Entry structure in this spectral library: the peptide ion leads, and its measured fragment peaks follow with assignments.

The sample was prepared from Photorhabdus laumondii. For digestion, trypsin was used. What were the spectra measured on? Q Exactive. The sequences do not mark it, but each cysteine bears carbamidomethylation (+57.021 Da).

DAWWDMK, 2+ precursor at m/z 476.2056
70.030 ... 10, 70.066 ... 18,
72.082 ... 44, 84.082 ... 58 (K-NH3 immonium),
86.097 ... 85, 88.040 ... 96 (a1),
99.056 ... 59, 104.053 ... 44 (M immonium),
110.072 ... 12, 114.056 ... 14,
120.081 ... 30, 129.103 ... 149 (y1-H2O),
130.065 ... 222, 130.086 ... 66 (y1-NH3),
132.081 ... 64, 136.076 ... 21,
141.066 ... 109, 142.050 ... 21,
147.113 ... 203 (y1), 159.077 ... 981 (a2),
159.092 ... 999 (W immonium), 169.061 ... 25 (b2-H2O),
170.060 ... 64, 187.071 ... 272 (b2),
187.087 ... 101, 214.098 ... 43,
219.080 ... 11, 230.129 ... 26 (int. AW-CO),
258.124 ... 40 (int. AW), 260.143 ... 36 (y2-H2O),
268.108 ... 27, 278.154 ... 519 (y2),
285.084 ... 15, 295.126 ... 26,
302.114 ... 87 (int. WD), 309.128 ... 12,
327.145 ... 76, 342.109 ... 48,
345.173 ... 40, 355.142 ... 15 (b3-H2O),
360.663 ... 22, 373.155 ... 53 (b3),
374.660 ... 98 (y5-NH3 2+), 376.151 ... 14 (y3-NH3),
383.173 ... 51 (y5 2+), 393.180 ... 233 (y3),
433.154 ... 23 (int. WDM), 471.167 ... 70,
488.193 ... 114 (int. WWD), 561.248 ... 16 (y4-H2O),
562.232 ... 21 (y4-NH3), 579.260 ... 452 (y4),
617.237 ... 16, 619.254 ... 75,
748.314 ... 20 (y5-NH3), 765.339 ... 329 (y5),
836.378 ... 13 (y6)
Probability: 99%

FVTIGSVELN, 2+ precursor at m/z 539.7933
84.045 ... 29 (E-H2O immonium), 86.097 ... 585 (L/I immonium),
87.056 ... 132 (N immonium), 88.040 ... 27,
102.056 ... 78 (E immonium), 104.053 ... 13,
116.035 ... 19 (y1-NH3), 120.081 ... 166 (F immonium),
129.103 ... 12, 133.061 ... 999 (y1),
136.076 ... 15, 173.129 ... 15 (int. VT-CO),
187.109 ... 14 (int. SV), 187.144 ... 37 (int. TI-CO),
197.129 ... 34 (int. TI-H2O), 201.124 ... 26 (int. VT),
215.139 ... 67 (int. TI), 216.098 ... 13,
219.150 ... 210 (a2), 225.124 ... 25 (int. EL-H2O),
226.119 ... 33, 229.119 ... 133 (y2-NH3),
243.134 ... 36 (int. EL), 246.145 ... 186 (y2),
247.145 ... 125 (b2), 272.161 ... 14 (int. TIG),
296.197 ... 13, 304.165 ... 14,
316.149 ... 15 (int. SVE), 330.181 ... 111 (b3-H2O),
339.204 ... 17, 340.151 ... 12,
341.184 ... 28, 342.205 ... 17 (int. VEL),
345.179 ... 14, 348.192 ... 94 (b3),
355.161 ... 15, 357.179 ... 13 (y3-H2O),
373.171 ... 38 (int. GSVE), 375.189 ... 15 (y3),
387.200 ... 12, 412.259 ... 14,
415.277 ... 13, 422.240 ... 23,
440.252 ... 37, 443.267 ... 40 (b4-H2O),
456.217 ... 14, 458.262 ... 20,
461.279 ... 14 (b4), 468.248 ... 30,
474.235 ... 13, 486.256 ... 35,
518.301 ... 16 (b5), 551.284 ... 14,
555.292 ... 12, 569.299 ... 54,
587.315 ... 65 (b6-H2O), 605.330 ... 23 (b6),
668.374 ... 25, 682.378 ... 12,
686.387 ... 40 (b7-H2O), 716.360 ... 22,
815.433 ... 34 (b8-H2O), 833.441 ... 13 (b8)
Probability: 99%